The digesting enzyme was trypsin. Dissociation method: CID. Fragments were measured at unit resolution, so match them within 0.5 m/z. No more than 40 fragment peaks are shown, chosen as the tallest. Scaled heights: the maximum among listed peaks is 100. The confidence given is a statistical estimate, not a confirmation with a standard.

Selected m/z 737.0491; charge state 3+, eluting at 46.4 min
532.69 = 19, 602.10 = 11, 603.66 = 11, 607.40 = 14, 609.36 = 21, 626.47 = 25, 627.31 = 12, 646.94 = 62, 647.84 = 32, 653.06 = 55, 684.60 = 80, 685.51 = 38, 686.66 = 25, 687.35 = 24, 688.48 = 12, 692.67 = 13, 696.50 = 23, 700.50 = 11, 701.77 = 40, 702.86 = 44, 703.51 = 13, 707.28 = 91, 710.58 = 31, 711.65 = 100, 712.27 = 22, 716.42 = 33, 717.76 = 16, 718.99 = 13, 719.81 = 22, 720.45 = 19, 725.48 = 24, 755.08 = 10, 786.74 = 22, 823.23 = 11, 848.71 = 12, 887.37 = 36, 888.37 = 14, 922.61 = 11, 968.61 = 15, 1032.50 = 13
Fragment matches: 687.35 y7; 1032.50 y10 +GQC[Carbamidomethyl]; 823.23 b6; 688.48 y7 M+1
Likeliest peptide: [Carbamidomethyl]-MREIVHIQIGQC[Carbamidomethyl]GNQIGAK
Confidence in the match: outside chance
Other possibilities: M[Carbamidomethyl]REIVHIQIGQC[Carbamidomethyl]GNQIGAK - outside chance
These differ only in where the modification sits.